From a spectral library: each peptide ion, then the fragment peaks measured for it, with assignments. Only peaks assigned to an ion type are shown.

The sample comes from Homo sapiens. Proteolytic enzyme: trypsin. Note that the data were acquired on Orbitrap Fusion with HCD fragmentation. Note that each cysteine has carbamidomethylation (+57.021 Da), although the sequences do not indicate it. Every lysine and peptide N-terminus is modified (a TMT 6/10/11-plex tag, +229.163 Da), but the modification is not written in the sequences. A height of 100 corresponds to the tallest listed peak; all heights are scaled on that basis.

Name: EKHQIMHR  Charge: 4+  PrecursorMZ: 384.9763
	101.07=14 <imm. Q>
	110.07=100 <imm. H>
	112.09=6 <imm. R-NH3>
	158.09=11 <y1-NH3>
	175.12=69 <y1>
	230.17=51 <cleaved tag>
	269.11=11 <MH internal>
	285.18=7 <b3(3+)>
	295.15=9 <y2-NH3>
	312.18=26 <y2>
	327.87=11 <b4(3+)>
	331.22=4 <a1>
	334.17=4 <y5-NH3(2+)>
	358.74=53 <b2(2+)>
	359.21=13 <b1>
	426.19=6 <y3-NH3>
	427.27=70 <b3(2+)>
	443.22=45 <y3>
	491.30=20 <b4(2+)>
	556.30=22 <y4>
	667.34=9 <y5-NH3>
	684.36=9 <y5>
How sure: secure

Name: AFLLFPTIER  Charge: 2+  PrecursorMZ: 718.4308
	102.06=8 <imm. E>
	120.08=26 <imm. F>
	171.11=8 <PT-CO internal>
	175.12=79 <y1>
	181.10=8 <PT-H2O internal>
	199.11=9 <PT internal>
	230.17=92 <cleaved tag>
	273.21=32 <a1>
	287.14=11 <y2-NH3>
	301.21=60 <b1>
	400.22=7 <y3-NH3>
	420.28=11 <a2>
	441.24=6 <PTIE internal>
	448.28=54 <b2>
	533.37=13 <a3>
	561.36=62 <b3>
	598.32=22 <y5-NH3>
	615.35=40 <y5>
	646.45=7 <a4>
	674.44=100 <b4>
	709.42=21 <prec-H2O(2+)>
	745.39=6 <y6-NH3>
	762.42=41 <y6>
	793.52=13 <a5>
	821.51=100 <b5>
	875.50=39 <y7>
	988.58=40 <y8>
	1001.60=11 <b7-H2O>
	1019.62=23 <b7>
	1135.65=72 <y9>
	1261.73=18 <b9>
How sure: secure

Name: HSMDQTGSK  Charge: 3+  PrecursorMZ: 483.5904
	101.07=10 <imm. Q>
	104.05=8 <imm. M>
	110.07=10 <imm. H>
	159.08=3 <TG internal>
	184.12=3 <b1(2+)>
	218.63=3 <b2-H2O(2+)>
	227.63=17 <b2(2+)>
	230.17=26 <cleaved tag>
	244.09=3 <DQ internal>
	251.66=2 <y3-H2O(2+)>
	293.15=5 <b3(2+)>
	302.19=4 <y4-H2O(2+)>
	339.23=6 <a1>
	341.66=6 <b4-H2O(2+)>
	350.67=59 <b4(2+)>
	366.22=4 <y5-H2O(2+)>
	367.23=23 <b1>
	376.28=35 <y1>
	405.69=3 <b5-H2O(2+)>
	406.18=4 <b5-NH3(2+)>
	414.70=12 <b5(2+)>
	426.27=3 <a2>
	436.25=5 <b2-H2O>
	454.26=40 <b2>
	456.22=8 <b6-H2O(2+)>
	463.31=38 <y2>
	502.32=5 <y3-H2O>
	520.33=100 <y3>
	557.31=4 <a3>
	567.29=7 <b3-H2O>
	585.30=18 <b3>
	603.37=5 <y4-H2O>
	621.38=47 <y4>
	700.33=65 <b4>
	732.41=15 <y5-NH3>
	749.43=3 <y5>
	800.39=3 <a5>
	828.39=14 <b5>
	847.44=3 <y6-NH3>
	864.46=3 <y6>
How sure: secure

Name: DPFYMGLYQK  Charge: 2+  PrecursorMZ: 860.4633
	136.08=6 <imm. Y>
	217.13=3 <PF-CO internal>
	230.17=54 <cleaved tag>
	245.13=6 <PF internal>
	345.20=100 <b1>
	376.28=32 <y1>
	408.19=6 <PFY internal>
	442.25=5 <b2>
	504.33=22 <y2>
	561.32=10 <a3>
	589.32=17 <b3>
	667.40=28 <y3>
	688.37=4 <y9(2+)>
	709.34=4 <PFYMGL internal>
	724.39=12 <a4>
	752.38=20 <b4>
	780.48=9 <y4>
	837.50=34 <y5>
	851.45=4 <prec-H2O(2+)>
	851.96=8 <prec-H2O(2+) M+1>
	855.43=5 <a5>
	883.42=14 <b5>
	940.44=10 <b6>
	968.54=31 <y6>
	1025.54=6 <a7>
	1053.53=18 <b7>
	1131.61=20 <y7>
	1216.59=9 <b8>
	1217.60=9 <b8 M+1>
	1278.68=6 <y8>
	1344.65=6 <b9>
	1375.73=78 <y9>
How sure: secure

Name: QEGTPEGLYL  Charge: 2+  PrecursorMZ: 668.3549
	136.08=94 <imm. Y>
	199.11=3 <TP internal>
	227.10=8 <PE internal>
	230.17=19 <cleaved tag>
	284.12=21 <PEG internal>
	295.16=33 <y2>
	358.23=6 <b1>
	397.21=5 <PEGL internal>
	487.27=7 <b2>
	544.29=8 <b3>
	617.35=11 <a4>
	627.33=9 <b4-H2O>
	645.34=68 <b4>
	843.44=3 <a6>
	871.44=14 <b6>
	900.46=3 <a7>
	910.45=3 <b7-H2O>
	928.46=100 <b7>
	1013.55=29 <a8>
	1041.54=65 <b8>
How sure: secure